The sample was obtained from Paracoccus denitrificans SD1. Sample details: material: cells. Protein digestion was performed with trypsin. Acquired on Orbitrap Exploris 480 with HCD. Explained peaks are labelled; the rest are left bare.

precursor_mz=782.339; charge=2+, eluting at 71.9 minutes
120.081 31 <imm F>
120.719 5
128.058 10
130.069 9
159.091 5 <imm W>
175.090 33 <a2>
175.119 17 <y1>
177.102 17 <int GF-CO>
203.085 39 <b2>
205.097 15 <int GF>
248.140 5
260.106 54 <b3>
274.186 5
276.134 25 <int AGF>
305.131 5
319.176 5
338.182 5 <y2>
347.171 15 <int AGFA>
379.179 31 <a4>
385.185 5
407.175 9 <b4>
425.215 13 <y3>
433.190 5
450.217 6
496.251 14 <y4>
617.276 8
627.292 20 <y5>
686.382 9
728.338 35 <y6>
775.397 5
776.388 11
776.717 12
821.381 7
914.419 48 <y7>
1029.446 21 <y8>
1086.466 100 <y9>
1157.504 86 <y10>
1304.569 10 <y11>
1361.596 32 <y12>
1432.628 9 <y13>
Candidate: MAGFAGDWTMASYR - 0.99
PTMs: none
Elemental formula: C69H98N18O20S2
Intensity explained: 86%
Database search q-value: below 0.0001
Source protein: GMP synthase [glutamine-hydrolyzing] (guaA, A1B8B9)
Protein positions: 195-208
Organism: Paracoccus denitrificans
Precursor neutral mass: 1562.663 Da